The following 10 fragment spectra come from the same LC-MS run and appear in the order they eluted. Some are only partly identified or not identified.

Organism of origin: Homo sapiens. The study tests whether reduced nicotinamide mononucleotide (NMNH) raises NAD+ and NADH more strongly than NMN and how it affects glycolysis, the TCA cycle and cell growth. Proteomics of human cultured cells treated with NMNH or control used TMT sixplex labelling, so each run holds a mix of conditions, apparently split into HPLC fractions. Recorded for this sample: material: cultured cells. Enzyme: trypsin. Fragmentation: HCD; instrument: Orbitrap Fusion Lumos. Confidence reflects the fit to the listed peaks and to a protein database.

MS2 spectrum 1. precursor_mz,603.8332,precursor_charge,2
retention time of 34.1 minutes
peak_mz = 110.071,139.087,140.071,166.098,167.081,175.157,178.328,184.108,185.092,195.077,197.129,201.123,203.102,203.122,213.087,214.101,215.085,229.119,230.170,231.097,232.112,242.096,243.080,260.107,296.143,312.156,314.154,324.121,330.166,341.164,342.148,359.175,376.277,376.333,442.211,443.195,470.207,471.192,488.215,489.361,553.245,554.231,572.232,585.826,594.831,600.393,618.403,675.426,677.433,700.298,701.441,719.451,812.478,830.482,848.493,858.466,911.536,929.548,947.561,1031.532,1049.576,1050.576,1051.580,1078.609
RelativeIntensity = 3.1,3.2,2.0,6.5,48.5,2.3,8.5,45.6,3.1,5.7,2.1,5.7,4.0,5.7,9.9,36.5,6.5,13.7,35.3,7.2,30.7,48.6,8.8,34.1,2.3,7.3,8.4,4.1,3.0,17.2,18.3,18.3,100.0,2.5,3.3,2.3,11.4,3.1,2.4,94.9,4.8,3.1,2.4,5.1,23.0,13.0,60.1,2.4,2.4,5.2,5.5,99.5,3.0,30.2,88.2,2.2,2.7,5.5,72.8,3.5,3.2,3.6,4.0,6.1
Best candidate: QMVETELK[+229.1629]
Match probability: 99%
Not ruled out: nothing close
Precursor mass error: -0.8 ppm
Share of listed intensity explained: 78%
Fragment annotation:
376.28 → y1
489.36 → y2
618.40 → y3
719.45 → y4
848.49 → y5
947.56 → y6
1078.61 → y7
260.11 → b2
359.18 → b3
488.22 → b4
600.39 → y3-H2O
701.44 → y4-H2O
830.48 → y5-H2O
929.55 → y6-H2O
242.10 → b2-H2O
243.08 → b2-NH3
341.16 → b3-H2O
342.15 → b3-NH3
470.21 → b4-H2O
471.19 → b4-NH3
700.30 → b6-H2O
232.11 → a2
594.83 → precursor-H2O²⁺
201.12 → VE-CO internal
203.10 → ET-CO internal
213.09 → ET-H2O internal
229.12 → VE internal
231.10 → ET internal
312.16 → VET-H2O internal
330.17 → VET internal
230.17 → tag ion

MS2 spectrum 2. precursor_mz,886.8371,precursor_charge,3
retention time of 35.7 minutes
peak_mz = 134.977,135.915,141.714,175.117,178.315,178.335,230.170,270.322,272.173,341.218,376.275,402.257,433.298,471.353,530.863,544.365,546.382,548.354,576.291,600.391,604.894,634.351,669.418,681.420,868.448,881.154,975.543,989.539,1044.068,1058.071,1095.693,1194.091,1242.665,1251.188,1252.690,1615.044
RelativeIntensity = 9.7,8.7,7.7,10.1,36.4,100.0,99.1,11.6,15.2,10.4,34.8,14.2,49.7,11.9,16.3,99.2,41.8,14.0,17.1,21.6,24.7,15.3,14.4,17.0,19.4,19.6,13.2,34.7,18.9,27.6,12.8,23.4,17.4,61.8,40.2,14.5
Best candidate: K[+229.1629]LENC[+57.0215]NYAVELGK[+229.1629]HPAK[+229.1629]
Match probability: 85%
Not ruled out: [+229.1629]-KLENC[+57.0215]NYAVELGK[+229.1629]HPAK[+229.1629], probability 15%
These differ only in where the modification sits.
Precursor mass error: -1.4 ppm
Share of listed intensity explained: 46%
Fragment annotation, taking the likeliest candidate:
376.28 → y1
544.37 → y3
681.42 → y4
341.22 → y4²⁺
1095.69 → y6
548.35 → y6²⁺
604.89 → y7²⁺
669.42 → y8²⁺
471.35 → b2
600.39 → b3
576.29 → b7²⁺
989.54 → b13²⁺
1058.07 → b14²⁺
881.15 → precursor-NH3³⁺
230.17 → tag ion

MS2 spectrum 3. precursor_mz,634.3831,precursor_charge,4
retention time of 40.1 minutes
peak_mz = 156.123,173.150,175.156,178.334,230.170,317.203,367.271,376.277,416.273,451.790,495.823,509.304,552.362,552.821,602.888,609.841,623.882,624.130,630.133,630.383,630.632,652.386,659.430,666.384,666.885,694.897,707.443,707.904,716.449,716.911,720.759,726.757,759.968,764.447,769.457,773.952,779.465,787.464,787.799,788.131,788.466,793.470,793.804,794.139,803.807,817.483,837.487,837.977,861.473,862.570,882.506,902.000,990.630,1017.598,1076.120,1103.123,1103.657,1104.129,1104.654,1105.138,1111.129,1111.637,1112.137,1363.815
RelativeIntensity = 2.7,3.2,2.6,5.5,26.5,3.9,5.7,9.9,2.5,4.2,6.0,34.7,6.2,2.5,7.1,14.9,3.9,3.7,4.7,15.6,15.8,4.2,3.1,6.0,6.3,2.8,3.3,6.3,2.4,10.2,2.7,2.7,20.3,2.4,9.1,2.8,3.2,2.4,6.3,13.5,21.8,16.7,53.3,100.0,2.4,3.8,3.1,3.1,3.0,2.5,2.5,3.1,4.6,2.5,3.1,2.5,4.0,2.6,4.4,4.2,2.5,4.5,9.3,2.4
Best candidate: [+229.1629]-QNGTVVQYLPTLQEK[+229.1629]K[+229.1629] with an M+1 precursor
Match probability: 45%
Not ruled out: nothing close
Fragment annotation:
376.28 → y1
367.27 → y2²⁺
862.57 → y3
990.63 → y4
495.82 → y4²⁺
552.36 → y5²⁺
602.89 → y6²⁺
230.17 → tag ion

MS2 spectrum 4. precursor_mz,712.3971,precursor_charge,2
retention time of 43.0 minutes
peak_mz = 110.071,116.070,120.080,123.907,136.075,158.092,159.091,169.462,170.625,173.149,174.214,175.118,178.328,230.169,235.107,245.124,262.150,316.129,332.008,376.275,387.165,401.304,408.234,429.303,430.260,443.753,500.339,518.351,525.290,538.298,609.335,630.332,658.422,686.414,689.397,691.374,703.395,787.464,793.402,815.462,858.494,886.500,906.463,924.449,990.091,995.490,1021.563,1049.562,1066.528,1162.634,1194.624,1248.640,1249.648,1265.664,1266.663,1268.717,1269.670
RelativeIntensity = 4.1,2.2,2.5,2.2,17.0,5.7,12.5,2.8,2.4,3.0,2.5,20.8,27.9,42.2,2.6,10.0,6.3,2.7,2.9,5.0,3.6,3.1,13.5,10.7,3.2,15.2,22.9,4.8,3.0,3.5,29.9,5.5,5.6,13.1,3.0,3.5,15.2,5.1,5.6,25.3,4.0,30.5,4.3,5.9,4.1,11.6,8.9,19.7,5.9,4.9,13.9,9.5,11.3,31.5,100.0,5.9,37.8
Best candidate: [+229.1629]-KAAWEAYLSR
Match probability: 70%
Not ruled out: K[+229.1629]AAWEAYLSR, probability 25%
These differ only in where the modification sits.
Fragment annotation, taking the likeliest candidate:
175.12 → y1
262.15 → y2
538.30 → y4
609.34 → y5
924.45 → y7
995.49 → y8
1066.53 → y9
429.30 → b2
500.34 → b3
686.41 → b4
815.46 → b5
408.23 → b5²⁺
886.50 → b6
443.75 → b6²⁺
1049.56 → b7
525.29 → b7²⁺
1162.63 → b8
158.09 → y1-NH3
245.12 → y2-NH3
401.30 → a2
658.42 → a4
787.46 → a5
1021.56 → a7
703.40 → precursor-H2O²⁺
235.11 → AY internal
316.13 → WE internal
387.17 → AWE internal
136.08 → imm. Y
159.09 → imm. W
230.17 → tag ion

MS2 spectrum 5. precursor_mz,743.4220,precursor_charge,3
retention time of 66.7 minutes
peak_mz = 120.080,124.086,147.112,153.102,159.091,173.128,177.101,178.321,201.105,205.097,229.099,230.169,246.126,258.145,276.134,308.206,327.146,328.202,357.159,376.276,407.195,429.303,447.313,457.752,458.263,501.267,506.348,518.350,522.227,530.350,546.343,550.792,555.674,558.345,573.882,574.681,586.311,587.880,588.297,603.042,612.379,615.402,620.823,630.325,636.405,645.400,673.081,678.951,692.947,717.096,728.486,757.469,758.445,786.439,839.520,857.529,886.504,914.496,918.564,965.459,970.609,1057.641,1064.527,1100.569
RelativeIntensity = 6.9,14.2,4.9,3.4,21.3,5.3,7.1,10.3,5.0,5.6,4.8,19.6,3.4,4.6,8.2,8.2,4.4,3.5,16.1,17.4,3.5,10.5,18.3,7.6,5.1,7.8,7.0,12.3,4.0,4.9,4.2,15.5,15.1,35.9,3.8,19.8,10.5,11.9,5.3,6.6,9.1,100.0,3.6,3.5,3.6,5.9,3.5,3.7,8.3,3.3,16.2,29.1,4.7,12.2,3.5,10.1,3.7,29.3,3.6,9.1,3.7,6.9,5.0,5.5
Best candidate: K[+229.1629]AEPMQWASLELPAAK[+229.1629]
Match probability: 95%
Not ruled out: nothing close
Precursor mass error: +0.1 ppm
Share of listed intensity explained: 61%
Fragment annotation:
376.28 → y1
447.31 → y2
518.35 → y3
615.40 → y4
308.21 → y4²⁺
728.49 → y5
857.53 → y6
970.61 → y7
1057.64 → y8
429.30 → b2
558.35 → b3
328.20 → b4²⁺
786.44 → b5
914.50 → b6
457.75 → b6²⁺
1100.57 → b7
550.79 → b7²⁺
586.31 → b8²⁺
839.52 → y6-H2O
620.82 → b9-H2O²⁺
530.35 → a3
758.45 → a5
886.50 → a6
201.11 → PM-CO internal
229.10 → PM internal
357.16 → PMQ internal
159.09 → imm. W
230.17 → tag ion

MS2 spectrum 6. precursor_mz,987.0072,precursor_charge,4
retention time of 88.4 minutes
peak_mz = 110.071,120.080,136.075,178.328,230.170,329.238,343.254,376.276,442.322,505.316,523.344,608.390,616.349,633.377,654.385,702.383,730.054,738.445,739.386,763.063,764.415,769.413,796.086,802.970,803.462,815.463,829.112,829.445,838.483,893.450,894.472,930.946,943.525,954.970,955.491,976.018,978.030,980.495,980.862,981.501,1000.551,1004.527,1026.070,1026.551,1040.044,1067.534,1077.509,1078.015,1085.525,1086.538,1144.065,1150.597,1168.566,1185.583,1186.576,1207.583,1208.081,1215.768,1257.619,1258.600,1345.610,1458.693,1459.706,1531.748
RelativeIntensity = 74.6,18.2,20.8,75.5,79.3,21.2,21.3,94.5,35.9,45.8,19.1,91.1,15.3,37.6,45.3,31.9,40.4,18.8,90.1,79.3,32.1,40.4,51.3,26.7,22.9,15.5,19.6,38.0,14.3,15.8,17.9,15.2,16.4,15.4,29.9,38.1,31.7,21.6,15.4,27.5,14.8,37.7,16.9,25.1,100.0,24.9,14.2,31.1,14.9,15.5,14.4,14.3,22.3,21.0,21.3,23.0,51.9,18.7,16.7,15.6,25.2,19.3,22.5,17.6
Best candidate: [+229.1629]-LVTISK[+229.1629]DPYEAC[+57.0215]DGAHAVVIC[+57.0215]TEWDMFK[+229.1629] with an M+2 precursor
Match probability: 99%
Not ruled out: nothing close
Share of listed intensity explained: 59%
Fragment annotation:
376.28 → y1
523.34 → y2
654.39 → y3
769.41 → y4
955.49 → y5
1185.58 → y7
1345.61 → y8
1458.69 → y9
343.25 → b1
442.32 → b2
1215.77 → b7
608.39 → b7²⁺
738.45 → b9²⁺
802.97 → b10²⁺
838.48 → b11²⁺
976.02 → b13²⁺
1004.53 → b14²⁺
1040.04 → b15²⁺
739.39 → b16³⁺
763.06 → b17³⁺
796.09 → b18³⁺
829.11 → b19³⁺
110.07 → imm. H
120.08 → imm. F
136.08 → imm. Y
230.17 → tag ion
829.45 → b19³⁺ M+1
1186.58 → y7 M+1
1459.71 → y9 M+1

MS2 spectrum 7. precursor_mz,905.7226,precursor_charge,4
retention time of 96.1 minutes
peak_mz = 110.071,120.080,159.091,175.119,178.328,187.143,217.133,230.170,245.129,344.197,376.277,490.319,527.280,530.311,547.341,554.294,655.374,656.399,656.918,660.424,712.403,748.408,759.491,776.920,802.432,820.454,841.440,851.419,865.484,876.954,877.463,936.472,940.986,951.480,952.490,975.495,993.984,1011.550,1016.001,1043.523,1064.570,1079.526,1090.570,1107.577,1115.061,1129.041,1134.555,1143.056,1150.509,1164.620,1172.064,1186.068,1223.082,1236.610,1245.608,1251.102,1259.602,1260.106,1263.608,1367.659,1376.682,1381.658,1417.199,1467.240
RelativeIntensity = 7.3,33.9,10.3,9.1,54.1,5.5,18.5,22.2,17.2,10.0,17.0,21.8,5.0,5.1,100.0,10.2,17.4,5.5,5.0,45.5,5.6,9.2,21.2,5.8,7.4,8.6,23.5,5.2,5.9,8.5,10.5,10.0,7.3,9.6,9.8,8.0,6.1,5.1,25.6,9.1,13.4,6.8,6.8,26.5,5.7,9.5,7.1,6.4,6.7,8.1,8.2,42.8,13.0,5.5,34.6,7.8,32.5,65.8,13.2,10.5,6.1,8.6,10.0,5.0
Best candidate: TLDSWRDEFLIQASPRDPENFPFVVLGNK[+229.1629]
Match probability: 90%
Not ruled out: nothing close
Precursor mass error: -1.7 ppm
Share of listed intensity explained: 56%
Fragment annotation:
376.28 → y1
490.32 → y2
547.34 → y3
660.42 → y4
759.49 → y5
1150.51 → b9
1263.61 → b10
1376.68 → b11
1016.00 → b17²⁺
1129.04 → b19²⁺
1186.07 → b20²⁺
1259.60 → b21²⁺
1381.66 → b23²⁺
530.31 → y3-NH3
1251.10 → b21-NH3²⁺
187.14 → a2
217.13 → FP-CO internal
245.13 → FP internal
344.20 → PFV internal
120.08 → imm. F
159.09 → imm. W
230.17 → tag ion
1260.11 → b21²⁺ M+1

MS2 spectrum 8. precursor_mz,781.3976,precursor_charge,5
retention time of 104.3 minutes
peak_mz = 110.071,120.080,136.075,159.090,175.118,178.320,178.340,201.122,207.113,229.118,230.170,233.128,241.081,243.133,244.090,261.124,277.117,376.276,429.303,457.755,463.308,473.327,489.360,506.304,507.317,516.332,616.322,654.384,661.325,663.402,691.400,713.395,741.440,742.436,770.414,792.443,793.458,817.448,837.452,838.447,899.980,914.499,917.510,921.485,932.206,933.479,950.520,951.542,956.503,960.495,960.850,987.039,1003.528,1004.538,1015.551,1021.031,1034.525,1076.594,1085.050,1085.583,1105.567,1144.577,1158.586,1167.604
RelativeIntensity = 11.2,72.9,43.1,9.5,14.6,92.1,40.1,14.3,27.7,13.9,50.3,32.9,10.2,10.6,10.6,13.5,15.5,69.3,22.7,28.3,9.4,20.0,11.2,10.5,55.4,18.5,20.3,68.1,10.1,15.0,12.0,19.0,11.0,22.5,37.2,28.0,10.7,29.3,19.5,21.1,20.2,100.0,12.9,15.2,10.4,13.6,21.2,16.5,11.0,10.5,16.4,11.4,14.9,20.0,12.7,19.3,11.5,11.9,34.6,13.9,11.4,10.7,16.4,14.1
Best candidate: K[+229.1629]ASFEEASNQLINHIEQFLDTNETPYFMK[+229.1629]
Match probability: 95%
Not ruled out: [+229.1629]-KASFEEASNQLINHIEQFLDTNETPYFMK[+229.1629], probability 5%
These differ only in where the modification sits.
Precursor mass error: -2.2 ppm
Share of listed intensity explained: 57%
Fragment annotation, taking the likeliest candidate:
376.28 → y1
507.32 → y2
654.38 → y3
817.45 → y4
914.50 → y5
457.76 → y5²⁺
1015.55 → y6
1144.58 → y7
429.30 → b2
516.33 → b3
663.40 → b4
792.44 → b5
921.49 → b6
661.33 → b10²⁺
956.50 → b15²⁺
1021.03 → b16²⁺
1085.05 → b17²⁺
1158.59 → b18²⁺
201.12 → LD-CO internal
229.12 → LD internal
233.13 → PY-CO internal
243.13 → IE internal
244.09 → NE internal
261.12 → PY internal
277.12 → FE internal
110.07 → imm. H
120.08 → imm. F
136.08 → imm. Y
230.17 → tag ion

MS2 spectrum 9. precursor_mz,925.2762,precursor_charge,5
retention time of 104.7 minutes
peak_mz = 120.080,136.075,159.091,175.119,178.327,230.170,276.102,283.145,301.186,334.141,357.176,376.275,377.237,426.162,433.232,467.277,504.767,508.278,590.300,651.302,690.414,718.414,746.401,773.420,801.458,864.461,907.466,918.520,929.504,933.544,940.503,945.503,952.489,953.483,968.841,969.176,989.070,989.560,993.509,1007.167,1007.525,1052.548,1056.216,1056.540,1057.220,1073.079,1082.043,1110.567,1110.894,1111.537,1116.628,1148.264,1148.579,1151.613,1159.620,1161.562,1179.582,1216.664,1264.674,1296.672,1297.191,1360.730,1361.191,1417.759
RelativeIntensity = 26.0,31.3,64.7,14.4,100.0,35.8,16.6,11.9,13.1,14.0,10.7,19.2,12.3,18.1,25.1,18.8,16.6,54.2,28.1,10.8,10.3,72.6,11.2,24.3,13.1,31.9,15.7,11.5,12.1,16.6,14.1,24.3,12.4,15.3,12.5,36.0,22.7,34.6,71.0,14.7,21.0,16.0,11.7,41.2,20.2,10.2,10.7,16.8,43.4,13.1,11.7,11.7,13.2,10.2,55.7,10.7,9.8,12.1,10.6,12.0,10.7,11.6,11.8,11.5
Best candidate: [+229.1629]-FMPIM[+15.9949]QWLYFDALEC[+57.0215]LPEDK[+229.1629]EVLTEDK[+229.1629]C[+57.0215]LQR with an M+1 precursor
Match probability: 99%
Not ruled out: nothing close
Share of listed intensity explained: 57%
Fragment annotation:
175.12 → y1
933.54 → y5
467.28 → y5²⁺
989.07 → y12²⁺
1159.62 → y15²⁺
773.42 → y15³⁺
864.46 → y17³⁺
1360.73 → y18²⁺
907.47 → y18³⁺
968.84 → y20³⁺
1007.17 → y21³⁺
1056.22 → y22³⁺
1110.57 → y23³⁺
1148.26 → y24³⁺
377.24 → b1
508.28 → b2
718.41 → b4
993.51 → b6
1179.58 → b7
929.50 → b6-CH4SO
1161.56 → b7-H2O
276.10 → M[+15.9949]Q internal
334.14 → FDA internal
426.16 → YFD internal
746.40 → DK[+229.1629]C[+57.0215]L internal
120.08 → imm. F
136.08 → imm. Y
159.09 → imm. W
230.17 → tag ion
969.18 → y20³⁺ M+1
1110.89 → y23³⁺ M+1

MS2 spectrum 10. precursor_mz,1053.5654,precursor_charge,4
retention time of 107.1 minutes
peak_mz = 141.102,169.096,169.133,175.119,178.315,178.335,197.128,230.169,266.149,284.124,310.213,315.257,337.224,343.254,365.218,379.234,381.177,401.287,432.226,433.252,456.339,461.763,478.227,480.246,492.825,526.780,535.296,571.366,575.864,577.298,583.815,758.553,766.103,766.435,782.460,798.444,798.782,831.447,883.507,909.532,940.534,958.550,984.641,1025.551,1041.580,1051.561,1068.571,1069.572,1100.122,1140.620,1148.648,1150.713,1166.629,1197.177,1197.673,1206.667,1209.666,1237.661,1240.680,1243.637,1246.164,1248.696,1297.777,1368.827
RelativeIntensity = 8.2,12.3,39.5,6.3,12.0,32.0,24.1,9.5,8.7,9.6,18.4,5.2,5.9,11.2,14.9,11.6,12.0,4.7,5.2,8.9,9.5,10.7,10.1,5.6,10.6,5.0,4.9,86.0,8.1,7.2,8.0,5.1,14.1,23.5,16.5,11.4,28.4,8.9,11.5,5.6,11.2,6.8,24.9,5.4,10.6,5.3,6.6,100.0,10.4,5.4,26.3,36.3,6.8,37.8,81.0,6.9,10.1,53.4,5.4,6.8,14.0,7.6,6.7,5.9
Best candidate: [+229.1629]-ILDPNTGEPAPVLSSPPPADVSTFLAFPS[+79.9663]PEK[+229.1629]LLR
Match probability: 98%
Not ruled out: nothing close
Precursor mass error: -1.1 ppm
Share of listed intensity explained: 78%
Fragment annotation:
175.12 → y1
401.29 → y3
758.55 → y4
984.64 → y6
492.83 → y6²⁺
1248.70 → y8
1246.16 → y20²⁺
343.25 → b1
456.34 → b2
571.37 → b3
782.46 → b5
883.51 → b6
940.53 → b7
1069.57 → b8
1166.63 → b9
1237.66 → b10
1150.71 → y8-H3PO4
575.86 → y8-H3PO4²⁺
1297.78 → y9-H3PO4
1368.83 → y10-H3PO4
1100.12 → y18-H3PO4²⁺
1148.65 → y19-H3PO4²⁺
1197.18 → y20-H3PO4²⁺
1240.68 → y21-H3PO4²⁺
1051.56 → b8-H2O
315.26 → a1
1041.58 → a8
1209.67 → a10
141.10 → PA-CO internal
169.10 → PA internal
169.13 → PV-CO internal
197.13 → PV internal
266.15 → PAP internal
284.12 → GEP internal
310.21 → PVL internal
365.22 → PAPV internal
381.18 → PPAD internal
478.23 → PPPAD internal
480.25 → PPADV internal
577.30 → PPPADV internal
230.17 → tag ion
1197.67 → y20-H3PO4²⁺ M+1